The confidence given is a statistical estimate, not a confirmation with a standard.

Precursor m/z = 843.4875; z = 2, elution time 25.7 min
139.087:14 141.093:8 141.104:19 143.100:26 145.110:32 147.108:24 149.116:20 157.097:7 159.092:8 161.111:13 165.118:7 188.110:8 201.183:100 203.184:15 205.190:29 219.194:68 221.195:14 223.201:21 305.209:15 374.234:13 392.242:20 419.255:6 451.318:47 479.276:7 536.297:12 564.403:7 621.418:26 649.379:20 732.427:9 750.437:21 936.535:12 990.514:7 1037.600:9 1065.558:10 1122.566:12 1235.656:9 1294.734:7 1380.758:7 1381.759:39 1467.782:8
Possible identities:
* [iTRAQ8plex]-SSGLTWEGLK[iTRAQ8plex] - firm
PTMs: an iTRAQ 8-plex tag on the N-terminus and an iTRAQ 8-plex tag on K10 | Formula: C62[13C]14H124N18[15N]2O22 | Theoretical neutral mass: 1684.9609 Da | Precursor error: -0.3 ppm | Bonds covered: 8 of 9 | Observed mass: 1684.960 Da
Peak labels: 451.318 -> y1, 564.403 -> y2, 621.418 -> y3, 936.535 -> y5, 1037.600 -> y6, 1294.734 -> y9, 392.242 -> b1, 479.276 -> b2, 536.297 -> b3, 649.379 -> b4, 750.437 -> b5, 1065.558 -> b7, 1122.566 -> b8, 1235.656 -> b9, 732.427 -> b5-H2O, 159.092 -> imm. W

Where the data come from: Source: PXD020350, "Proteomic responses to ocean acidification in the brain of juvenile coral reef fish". The biological source of the sample is Acanthochromis polyacanthus. Conditions of this sample: material: whole brain; time: juvenile, 5 weeks old; extract: protein, tryptic peptides, SCX fractionated; mixed channels: control and elevated CO2 (short-term, long-term, inter-generational) for sensitive and tolerant parental phenotypes. Protease: trypsin. The experiment used Q Exactive HF as its mass spectrometer.